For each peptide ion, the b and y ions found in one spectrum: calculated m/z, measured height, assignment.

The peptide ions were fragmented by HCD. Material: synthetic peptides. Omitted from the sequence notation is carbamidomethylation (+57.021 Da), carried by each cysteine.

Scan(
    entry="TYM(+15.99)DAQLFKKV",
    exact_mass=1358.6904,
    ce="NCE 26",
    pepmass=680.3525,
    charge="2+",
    peaks=[(246.181, 0.74, "y2"), (265.118, 0.56, "b2"), (374.276, 0.42, "y3"), (412.154, 0.12, "b3"), (521.345, 0.39, "y4"), (527.181, 0.27, "b4"), (548.297, 1.00, "y9²⁺"), (598.218, 0.11, "b5"), (621.813, 0.29, "b10²⁺"), (629.829, 0.49, "y10²⁺"), (634.429, 0.26, "y5"), (726.276, 0.20, "b6"), (762.487, 0.14, "y6"), (833.524, 0.48, "y7"), (839.360, 0.30, "b7"), (948.551, 0.64, "y8"), (986.429, 0.30, "b8"), (1095.587, 0.95, "y9"), (1114.524, 0.10, "b9")]
)

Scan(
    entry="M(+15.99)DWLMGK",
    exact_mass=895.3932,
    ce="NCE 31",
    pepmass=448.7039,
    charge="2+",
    peaks=[(147.113, 0.58, "y1"), (204.134, 1.00, "y2"), (263.070, 0.27, "b2"), (335.175, 0.92, "y3"), (448.259, 0.78, "y4"), (449.149, 0.35, "b3"), (562.233, 0.05, "b4"), (634.338, 0.29, "y5"), (749.365, 0.23, "y6")]
)

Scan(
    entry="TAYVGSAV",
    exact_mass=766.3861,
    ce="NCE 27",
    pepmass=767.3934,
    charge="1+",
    peaks=[(173.092, 0.07, "b2"), (189.123, 0.04, "y2"), (276.155, 0.03, "y3"), (333.177, 0.07, "y4"), (336.155, 1.00, "b3"), (432.245, 0.26, "y5"), (435.224, 0.23, "b4"), (492.245, 0.09, "b5"), (579.277, 0.08, "b6"), (595.309, 0.13, "y6"), (650.314, 0.11, "b7")]
)

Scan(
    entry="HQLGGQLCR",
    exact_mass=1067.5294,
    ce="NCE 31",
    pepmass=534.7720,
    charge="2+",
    peaks=[(175.119, 0.23, "y1"), (266.125, 0.44, "b2"), (311.159, 0.19, "b6²⁺"), (335.150, 0.05, "y2"), (367.701, 0.06, "b7²⁺"), (379.209, 0.06, "b3"), (436.230, 0.06, "b4"), (448.234, 0.11, "y3"), (466.243, 0.03, "y8²⁺"), (493.252, 0.11, "b5"), (621.310, 0.42, "b6"), (633.314, 0.06, "y5"), (690.335, 0.47, "y6"), (734.394, 0.02, "b7"), (803.419, 1.00, "y7"), (894.425, 0.09, "b8"), (931.478, 0.37, "y8")]
)

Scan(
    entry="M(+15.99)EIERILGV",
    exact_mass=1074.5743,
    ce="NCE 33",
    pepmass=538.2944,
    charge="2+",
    peaks=[(118.086, 0.15, "y1"), (175.108, 0.34, "y2"), (277.085, 0.28, "b2"), (288.192, 0.06, "y3"), (338.160, 0.17, "b5²⁺"), (390.169, 0.14, "b3"), (394.702, 0.09, "b6²⁺"), (400.255, 0.02, "y7²⁺"), (479.755, 0.03, "b8²⁺"), (557.377, 0.23, "y5"), (675.313, 0.23, "b5"), (686.420, 0.75, "y6"), (788.397, 0.23, "b6"), (799.504, 1.00, "y7"), (901.481, 0.12, "b7"), (928.546, 0.27, "y8"), (958.503, 0.09, "b8")]
)

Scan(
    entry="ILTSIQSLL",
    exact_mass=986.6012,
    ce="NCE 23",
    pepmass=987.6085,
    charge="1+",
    peaks=[(227.175, 0.02, "b2"), (245.186, 0.02, "y2"), (328.223, 0.05, "b3"), (415.255, 0.16, "b4"), (460.277, 0.44, "y4"), (528.339, 0.30, "b5"), (573.361, 0.10, "y5"), (656.398, 0.54, "b6"), (660.393, 0.05, "y6"), (743.430, 0.66, "b7"), (761.440, 0.15, "y7"), (856.514, 1.00, "b8"), (874.524, 0.02, "y8")]
)